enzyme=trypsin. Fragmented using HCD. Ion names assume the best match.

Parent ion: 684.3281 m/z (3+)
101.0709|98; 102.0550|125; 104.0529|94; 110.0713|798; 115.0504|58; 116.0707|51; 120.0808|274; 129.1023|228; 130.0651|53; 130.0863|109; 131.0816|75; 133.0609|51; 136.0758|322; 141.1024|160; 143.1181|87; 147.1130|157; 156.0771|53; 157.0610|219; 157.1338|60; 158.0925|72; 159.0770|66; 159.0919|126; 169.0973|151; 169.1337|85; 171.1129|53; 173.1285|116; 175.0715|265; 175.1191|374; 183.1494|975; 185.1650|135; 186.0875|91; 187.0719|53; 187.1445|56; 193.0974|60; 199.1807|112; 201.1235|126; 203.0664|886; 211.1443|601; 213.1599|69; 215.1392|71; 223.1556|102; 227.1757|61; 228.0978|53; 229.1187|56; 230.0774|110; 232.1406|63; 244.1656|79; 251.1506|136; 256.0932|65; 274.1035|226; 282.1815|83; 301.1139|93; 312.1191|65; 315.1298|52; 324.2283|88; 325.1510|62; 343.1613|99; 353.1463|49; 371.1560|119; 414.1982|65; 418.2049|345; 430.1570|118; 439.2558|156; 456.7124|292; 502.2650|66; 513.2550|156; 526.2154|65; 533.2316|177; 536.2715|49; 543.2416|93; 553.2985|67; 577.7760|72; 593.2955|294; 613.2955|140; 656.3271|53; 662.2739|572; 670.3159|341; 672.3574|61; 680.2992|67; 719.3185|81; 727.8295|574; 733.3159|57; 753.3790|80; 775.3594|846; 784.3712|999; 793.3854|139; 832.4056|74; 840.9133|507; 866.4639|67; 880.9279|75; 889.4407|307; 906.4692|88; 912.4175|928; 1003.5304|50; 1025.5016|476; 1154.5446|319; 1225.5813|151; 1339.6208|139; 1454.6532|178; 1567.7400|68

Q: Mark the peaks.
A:
y1 +R: 175.1191
y3 +NE: 418.2049
y4 +D: 533.2316
y5 +E: 662.2739
y6 +I: 775.3594
y7 +H: 912.4175
y7 2+: 456.7124
y8 +L: 1025.5016
y8 2+: 513.2550
y9 +E: 1154.5446
y9 2+: 577.7760
y10 +A: 1225.5813
y10 2+: 613.2955
y11 +N: 1339.6208
y11 2+: 670.3159
y12 +D: 1454.6532
y12 2+: 727.8295
y13 +L: 1567.7400
y13 2+: 784.3712
y14 2+ +L: 840.9133
y15 2+ +P: 889.4407
y15 3+: 593.2955
b2 +SD: 203.0664
b3 +A: 274.1035
b4 +P: 371.1560
y1-NH3: 158.0925
y12-NH3 2+: 719.3185
y14-NH3 2+: 832.4056
y15-NH3 2+: 880.9279
b3-H2O: 256.0932
b4-H2O: 353.1463
a2: 175.0715
a4: 343.1613
int AP-CO: 141.1024
int DA-CO: 159.0770
int AP: 169.0973
int PL-CO: 183.1494
int NA: 186.0875
int DA: 187.0719
int LL-CO: 199.1807
int LD-CO: 201.1235
int PL: 211.1443
int LH-CO: 223.1556
int LL: 227.1757
int LD: 229.1187
int DN: 230.0774
int LH: 251.1506
int APL: 282.1815
int DNA: 301.1139
int NAE: 315.1298
int PLL: 324.2283
int LDNA: 414.1982
int DNAE: 430.1570
int PLLD: 439.2558
int PLLDN: 553.2985
imm. E: 102.0550
imm. H: 110.0713

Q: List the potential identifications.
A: {"SDAPLLDNAELHIEDNER": 0.99}